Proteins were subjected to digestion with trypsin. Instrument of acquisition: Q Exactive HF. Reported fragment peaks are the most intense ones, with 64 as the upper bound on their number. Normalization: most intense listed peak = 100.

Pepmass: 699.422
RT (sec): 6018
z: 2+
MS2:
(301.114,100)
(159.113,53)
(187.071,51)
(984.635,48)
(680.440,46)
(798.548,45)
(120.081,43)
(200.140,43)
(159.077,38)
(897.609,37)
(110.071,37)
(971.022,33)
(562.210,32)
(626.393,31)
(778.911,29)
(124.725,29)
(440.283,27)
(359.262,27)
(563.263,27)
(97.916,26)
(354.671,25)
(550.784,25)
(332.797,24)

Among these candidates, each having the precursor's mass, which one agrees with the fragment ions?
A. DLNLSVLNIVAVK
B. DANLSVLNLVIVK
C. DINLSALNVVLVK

DANLSVLNLVIVK, choice B.

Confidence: 99%
Peak assignments: 159.077 a2; 187.071 b2; 301.114 b3; 359.262 y3; 440.283 int. VLNL; 798.548 y7; 897.609 y8; 984.635 y9